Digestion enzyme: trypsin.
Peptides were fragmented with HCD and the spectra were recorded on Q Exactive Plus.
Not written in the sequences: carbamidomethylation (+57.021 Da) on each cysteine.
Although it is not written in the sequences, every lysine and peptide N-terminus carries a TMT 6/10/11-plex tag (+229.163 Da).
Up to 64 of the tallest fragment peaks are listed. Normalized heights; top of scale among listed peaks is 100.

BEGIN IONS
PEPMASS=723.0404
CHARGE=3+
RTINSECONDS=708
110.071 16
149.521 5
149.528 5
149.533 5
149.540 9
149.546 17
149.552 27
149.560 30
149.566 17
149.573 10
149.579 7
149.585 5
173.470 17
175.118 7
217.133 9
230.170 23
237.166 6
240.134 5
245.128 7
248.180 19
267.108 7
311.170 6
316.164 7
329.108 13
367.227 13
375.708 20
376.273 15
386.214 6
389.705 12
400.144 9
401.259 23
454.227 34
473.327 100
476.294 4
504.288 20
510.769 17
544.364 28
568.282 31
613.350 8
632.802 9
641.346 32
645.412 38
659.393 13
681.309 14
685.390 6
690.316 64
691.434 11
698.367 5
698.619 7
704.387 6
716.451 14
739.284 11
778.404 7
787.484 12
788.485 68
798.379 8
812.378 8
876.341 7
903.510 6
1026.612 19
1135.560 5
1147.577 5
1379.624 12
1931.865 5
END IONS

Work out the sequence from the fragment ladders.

The neutral mass is 2166.099 Da for the 3+ precursor at m/z 723.0404.

The y ions, taken from the C-terminus, build up from water plus a proton (19.018):
y1 376.273: +357.255 = K(+229.16)
y2 473.327: +97.054 = P
y3 544.364: +71.037 = A
y4 691.434: +147.070 = F
y5 788.485: +97.051 = P
y6 903.510: +115.025 = D
y8 1147.577: +244.067 = a gap consistent with D + E
End of the y ladder to MH+: 1019.53 = a stretch that the mass alone does not identify

For the b series, read from the N-terminus and start from a proton (1.007):
b1 367.227: +366.220 = H with the terminal +229.16
b2 504.288: +137.061 = H
b3 641.346: +137.058 = H
b4 778.404: +137.058 = H
b ion 1135.560: +357.156 = a stretch that the mass alone does not identify
b ion 1379.624: +244.064 = a gap consistent with D + E

b 778.404 plus y 1147.577 differs from the neutral mass plus two protons by 242.13 = a gap consistent with E + L/I
b 1135.560 plus y 1147.577 differs from the neutral mass plus two protons by 115.02 = D
b 1135.560 plus y 903.510 differs from the neutral mass plus two protons by 129.04 = E

Reading, N- to C-terminus: HHHH(242.13 Da)DEDPFAPK (unresolved stretches are given as masses).

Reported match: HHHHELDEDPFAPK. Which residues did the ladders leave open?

The gap of 242.13 is EL, calculated 242.127.
The peptide's calculated mass is 2166.101 Da.

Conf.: 99%
Labelled peaks: {"H immonium": 110.071, "internal-PF-CO": 217.133, "intact tag": 230.170, "y2²⁺": 237.166, "internal-PF": 245.128, "internal-HE": 267.108, "internal-PFA": 316.164, "b1": 367.227, "y1": 376.273, "b4²⁺": 389.705, "b5²⁺": 454.227, "y2": 473.327, "a2": 476.294, "b2": 504.288, "b6²⁺": 510.769, "y3": 544.364, "b7²⁺": 568.282, "a3": 613.350, "b8²⁺": 632.802, "b3": 641.346, "b9-H2O²⁺": 681.309, "b9²⁺": 690.316, "y4": 691.434, "b4": 778.404, "y5": 788.485, "b11²⁺": 812.378, "y6": 903.510, "b7": 1135.560, "y8": 1147.577, "b9": 1379.624}